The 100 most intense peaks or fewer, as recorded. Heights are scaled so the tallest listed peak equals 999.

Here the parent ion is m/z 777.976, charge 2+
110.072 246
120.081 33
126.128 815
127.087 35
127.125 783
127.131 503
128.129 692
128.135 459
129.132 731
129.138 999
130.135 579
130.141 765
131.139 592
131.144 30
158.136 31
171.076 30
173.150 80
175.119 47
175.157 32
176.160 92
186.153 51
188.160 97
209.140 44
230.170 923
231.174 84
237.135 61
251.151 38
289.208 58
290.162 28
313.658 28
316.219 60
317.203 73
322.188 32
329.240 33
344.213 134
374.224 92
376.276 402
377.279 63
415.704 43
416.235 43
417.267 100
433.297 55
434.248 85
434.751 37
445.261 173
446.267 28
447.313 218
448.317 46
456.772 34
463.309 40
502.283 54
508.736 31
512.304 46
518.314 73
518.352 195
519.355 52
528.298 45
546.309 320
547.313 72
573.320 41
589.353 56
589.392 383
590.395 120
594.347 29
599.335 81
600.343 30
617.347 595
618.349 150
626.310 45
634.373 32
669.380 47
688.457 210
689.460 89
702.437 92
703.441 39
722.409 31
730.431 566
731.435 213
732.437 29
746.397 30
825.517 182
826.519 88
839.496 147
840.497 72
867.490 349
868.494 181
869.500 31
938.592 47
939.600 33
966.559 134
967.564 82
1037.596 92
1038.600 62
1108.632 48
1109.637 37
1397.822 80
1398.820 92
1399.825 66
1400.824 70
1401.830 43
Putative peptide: [+229.1629]-SGATALHVAAAK[+229.1629] (confidence 0.99)
Monoisotopic mass: 1553.9295 Da; Intensity explained: 89%; Bonds covered: 11 of 11; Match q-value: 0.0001; Observed mass: 1553.937 Da; Stretches of unproven order: none
Peaks accounted for: 110.072 Imm-H, 126.128 tag reporter, 127.125 tag reporter, 127.131 tag reporter, 128.129 tag reporter, 128.135 tag reporter, 129.132 tag reporter, 129.138 tag reporter, 130.135 tag reporter, 130.141 tag reporter, 131.139 tag reporter, 131.144 tag reporter, 209.140 int. HV-CO, 230.170 intact tag, 231.174 intact tag isotope, 237.135 int. HV, 251.151 int. LH, 289.208 a1, 317.203 b1, 322.188 int. ALH, 374.224 b2, 376.276 y1, 377.279 y1 isotope, 417.267 a3, 434.248 b7++, 434.751 b7++ isotope, 445.261 b3, 446.267 b3 isotope, 447.313 y2, 448.317 y2 isotope, 518.314 a4, 518.352 y3, 519.355 y3 isotope, 528.298 b4-H2O, 546.309 b4, 547.313 b4 isotope, 589.353 a5, 589.392 y4, 590.395 y4 isotope, 599.335 b5-H2O, 600.343 b5-H2O isotope, 617.347 b5, 618.349 b5 isotope, 688.457 y5, 689.460 y5 isotope, 702.437 a6, 703.441 a6 isotope, 730.431 b6, 731.435 b6 isotope, 732.437 b6 2nd isotope, 825.517 y6, 826.519 y6 isotope, 839.496 a7, 840.497 a7 isotope, 867.490 b7, 868.494 b7 isotope, 869.500 b7 2nd isotope, 938.592 y7, 939.600 y7 isotope, 966.559 b8, 967.564 b8 isotope, 1037.596 b9, 1038.600 b9 isotope, 1108.632 b10, 1109.637 b10 isotope

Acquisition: Taxon: Mus musculus. Experimental condition: material: skeletal muscle. The peptides come from proteins digested with trypsin. Mass spectrometer used: Q Exactive HF.